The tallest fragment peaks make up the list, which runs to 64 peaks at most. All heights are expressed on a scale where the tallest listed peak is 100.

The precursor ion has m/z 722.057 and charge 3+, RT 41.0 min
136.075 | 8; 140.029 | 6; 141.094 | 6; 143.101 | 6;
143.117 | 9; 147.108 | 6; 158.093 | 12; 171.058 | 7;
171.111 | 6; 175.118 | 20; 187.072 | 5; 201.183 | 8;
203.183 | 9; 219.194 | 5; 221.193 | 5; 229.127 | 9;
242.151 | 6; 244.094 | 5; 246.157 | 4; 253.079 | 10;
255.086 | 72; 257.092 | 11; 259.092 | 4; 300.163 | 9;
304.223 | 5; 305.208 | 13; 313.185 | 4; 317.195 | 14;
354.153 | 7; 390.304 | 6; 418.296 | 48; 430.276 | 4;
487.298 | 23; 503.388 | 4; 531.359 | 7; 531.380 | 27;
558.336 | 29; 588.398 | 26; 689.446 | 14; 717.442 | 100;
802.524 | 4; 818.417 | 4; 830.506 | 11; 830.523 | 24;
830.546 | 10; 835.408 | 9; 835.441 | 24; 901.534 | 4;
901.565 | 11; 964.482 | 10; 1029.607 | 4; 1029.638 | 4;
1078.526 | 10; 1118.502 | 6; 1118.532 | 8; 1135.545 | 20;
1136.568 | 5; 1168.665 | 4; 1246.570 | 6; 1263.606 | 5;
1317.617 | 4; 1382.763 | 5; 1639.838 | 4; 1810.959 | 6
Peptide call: (itraq8)-LLGEIAQGNENYAGIAAR
Probability: 99%
Mods: an iTRAQ 8-plex tag on the N-terminus
Formula: C87[13C]7H154N27[15N]O30
Calculated monoisotopic mass: 2163.1591 Da
Cleavages seen: 16 of 17
Protein match: Talin-1 (Tln1, P26039)
Protein's organism: Mus musculus
Residues whose order the peaks leave open: N11-Y12
Fragment matches:
175.118	y1
246.157	y2
317.195	y3
430.276	y4
487.298	y5
558.336	y6
835.441	y8
964.482	y9
1078.526	y10
1135.545	y11
1263.606	y12
418.296	b1
531.380	b2
588.398	b3
717.442	b4
830.523	b5
901.565	b6
158.093	y1-NH3
229.127	y2-NH3
300.163	y3-NH3
818.417	y8-NH3
1118.532	y11-NH3
1246.570	y12-NH3
1317.617	y13-NH3
390.304	a1
503.388	a2
689.446	a4
143.117	internal LG-CO
171.111	internal LG
187.072	internal GE
242.151	internal AGI
244.094	internal NE
313.185	internal IAQ
136.075	imm(Y)

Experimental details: Sample source (organism): Mus musculus. Sample details: material: cultured fibroblast cells; time: 24 h treatment; medium: DMEM with 10% fetal bovine serum; mixed in run: normal NIH-3T3 and Ras-transformed NIH-3T3 cells treated with vehicle (DMSO), geldanamycin, PU-H71 or pochoxime A. Digestion protease: trypsin. Instrument = TripleTOF 5600.